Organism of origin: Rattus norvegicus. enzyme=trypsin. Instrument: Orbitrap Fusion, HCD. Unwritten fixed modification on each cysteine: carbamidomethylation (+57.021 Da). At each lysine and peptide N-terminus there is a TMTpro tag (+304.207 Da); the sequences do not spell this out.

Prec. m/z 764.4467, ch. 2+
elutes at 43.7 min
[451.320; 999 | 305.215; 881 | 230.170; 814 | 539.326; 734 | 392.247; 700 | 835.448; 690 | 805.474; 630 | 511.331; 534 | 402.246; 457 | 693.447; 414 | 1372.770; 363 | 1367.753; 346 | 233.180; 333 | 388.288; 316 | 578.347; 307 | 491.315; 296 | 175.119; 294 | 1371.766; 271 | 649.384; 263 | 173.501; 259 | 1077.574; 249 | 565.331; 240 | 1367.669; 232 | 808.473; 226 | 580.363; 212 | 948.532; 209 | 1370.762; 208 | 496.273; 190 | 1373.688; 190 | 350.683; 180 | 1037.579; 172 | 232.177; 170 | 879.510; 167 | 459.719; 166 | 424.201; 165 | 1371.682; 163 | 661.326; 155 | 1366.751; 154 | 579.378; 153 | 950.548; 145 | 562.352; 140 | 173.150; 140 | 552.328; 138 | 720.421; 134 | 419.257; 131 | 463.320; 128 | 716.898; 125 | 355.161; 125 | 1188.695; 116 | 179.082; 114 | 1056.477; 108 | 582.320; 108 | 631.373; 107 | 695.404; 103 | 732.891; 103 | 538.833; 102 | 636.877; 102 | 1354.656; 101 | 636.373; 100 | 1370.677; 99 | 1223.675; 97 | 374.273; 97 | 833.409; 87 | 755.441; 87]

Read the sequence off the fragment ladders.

Given a precursor m/z of 764.4467 and a charge of 2+, the neutral mass equals 1526.879 Da.

Reading the y ions from the C-terminus, with water plus a proton (19.018) as the start:
y1 451.320: +432.302 = K(+304.21)
y2 580.363: +129.043 = E
y3 693.447: +113.084 = L/I
y4 808.473: +115.026 = D
y5 879.510: +71.037 = A
y6 950.548: +71.038 = A
y7 1037.579: +87.031 = S
Mass difference, last y ion to MH+: 490.31 = a gap that fits S + V, after taking off the terminal +304.21 (order open)

For the b series, read from the N-terminus and start from a proton (1.007):
b1 392.247: +391.240 = S with the terminal +304.21
b2 491.315: +99.068 = V
b3 578.347: +87.032 = S
b4 649.384: +71.037 = A
b5 720.421: +71.037 = A
b6 835.448: +115.027 = D
b7 948.532: +113.084 = L/I
b8 1077.574: +129.042 = E
Subtracting water and the last b ion from MH+: 432.30 = K(+304.21)

Matched to SVSAADLEK, 1526.880 Da calc. The steps do not tell L from I, so the letters chosen there are not shown by the ladders.

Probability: 0.99
Marked peaks:
451.320	y1
305.215	intact tag
392.247	b1
835.448	b6
693.447	y3
578.347	b3
491.315	b2
649.384	b4
1077.574	b8
808.473	y4
580.363	y2
948.532	b7
1037.579	y7
879.510	y5
950.548	y6
562.352	y2-H2O
720.421	b5
463.320	a2
631.373	b4-H2O
755.441	p-H2O²⁺